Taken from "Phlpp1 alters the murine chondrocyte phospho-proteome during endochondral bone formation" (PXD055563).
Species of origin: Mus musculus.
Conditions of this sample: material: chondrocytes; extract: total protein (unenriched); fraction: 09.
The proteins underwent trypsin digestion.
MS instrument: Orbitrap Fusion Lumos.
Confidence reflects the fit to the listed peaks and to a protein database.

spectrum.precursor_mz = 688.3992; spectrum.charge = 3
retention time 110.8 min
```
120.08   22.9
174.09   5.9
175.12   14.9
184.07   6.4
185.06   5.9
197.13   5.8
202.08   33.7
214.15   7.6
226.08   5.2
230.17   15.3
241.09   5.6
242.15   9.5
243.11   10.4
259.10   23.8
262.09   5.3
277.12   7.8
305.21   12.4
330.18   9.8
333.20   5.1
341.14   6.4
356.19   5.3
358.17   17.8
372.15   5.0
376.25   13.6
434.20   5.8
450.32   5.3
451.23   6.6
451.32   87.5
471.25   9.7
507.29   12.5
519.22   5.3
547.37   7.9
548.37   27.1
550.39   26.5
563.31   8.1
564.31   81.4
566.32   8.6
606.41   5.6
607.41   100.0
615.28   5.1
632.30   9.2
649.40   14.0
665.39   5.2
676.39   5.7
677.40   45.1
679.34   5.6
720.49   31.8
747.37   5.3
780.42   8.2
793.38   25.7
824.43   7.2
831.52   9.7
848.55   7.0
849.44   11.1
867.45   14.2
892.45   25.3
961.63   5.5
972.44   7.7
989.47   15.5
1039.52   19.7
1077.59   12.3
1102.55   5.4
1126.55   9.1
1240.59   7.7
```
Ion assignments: 451.32: y1 +K(+304.21), 550.39: y2 +V, 607.41: y3 +G, 720.49: y4 +I, 848.55: y5 +Q, 961.63: y6 +L, 202.08: b2 +NS, 259.10: b3 +G, 358.17: b4 +V, 471.25: b5 +L, 747.37: b7 +FE, 989.47: b9 +NQ, 1102.55: b10 +L, 831.52: y5-17, 184.07: b2-18, 185.06: b2-17, 241.09: b3-18, 341.14: b4-17, 972.44: b9-17, 174.09: a2, 330.18: a4, 214.15: int QL-28, 242.15: int QL, 243.11: int NQ, 277.12: int FE, 356.19: int NQL, 372.15: int ENQ, 519.22: int FENQ, 120.08: Imm-F, 305.21: cleaved tag
Matches:
#1 NSGVLFENQLLQIGVK(+304.21)	almost certain
Formula: C87[13C]7H156N22[15N]2O27; Monoisotopic mass: 2062.1747 Da; Intensity explained: 52%; Cleavages seen: 12 of 15; From protein: AP-2 complex subunit alpha-1 (Ap2a1, P17426); Species: Mus musculus